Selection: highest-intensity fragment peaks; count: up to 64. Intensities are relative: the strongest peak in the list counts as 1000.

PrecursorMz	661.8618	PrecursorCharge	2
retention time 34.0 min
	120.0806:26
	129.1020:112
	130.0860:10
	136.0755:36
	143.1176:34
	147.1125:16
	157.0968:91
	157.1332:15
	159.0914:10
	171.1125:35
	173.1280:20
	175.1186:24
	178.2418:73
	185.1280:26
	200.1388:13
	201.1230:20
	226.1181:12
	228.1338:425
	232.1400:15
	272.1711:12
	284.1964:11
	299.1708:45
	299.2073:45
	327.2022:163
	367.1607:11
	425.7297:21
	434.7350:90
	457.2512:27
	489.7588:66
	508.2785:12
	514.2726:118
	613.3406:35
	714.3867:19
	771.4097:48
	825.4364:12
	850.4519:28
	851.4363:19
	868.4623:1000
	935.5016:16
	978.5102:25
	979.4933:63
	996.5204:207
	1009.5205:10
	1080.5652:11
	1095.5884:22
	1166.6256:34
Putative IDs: {"[Carbamyl]-IAVQPGTVGPQGR": "90%"}
PTMs: carbamylation on the N-terminus
Molecular formula: C56H95N19O18
Calculated monoisotopic mass: 1321.7102 Da
Protein: Collagen alpha-2(IV) chain (COL4A2, P08572)
Organism: Homo sapiens
Fragment assignments:
129.10  a1+
143.12  int AV-CO
157.10  b1+
171.11  int AV
173.13  int TV-CO
175.12  y1+
200.14  a2+
201.12  int TV
226.12  int QP
228.13  b2+
232.14  y2+
299.17  int AVQ
299.21  a3+
327.20  b3+
425.73  y9-H2O++
434.74  y9++
457.25  y4+
489.76  y10-H2O++
514.27  y5+
613.34  y6+
714.39  y7+
771.41  y8+
850.45  y9-H2O+
851.44  y9-NH3+
868.46  y9+
978.51  y10-H2O+
979.49  y10-NH3+
996.52  y10+
1095.59  y11+
1166.63  y12+

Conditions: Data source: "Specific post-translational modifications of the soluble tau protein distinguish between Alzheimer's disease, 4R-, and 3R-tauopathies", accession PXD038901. Sample organism: Homo sapiens. Experimental condition: material: post mortem brain cortex. Digestion of the proteins employed trypsin. The instrument in this experiment was Orbitrap Fusion Lumos; ions were fragmented by HCD.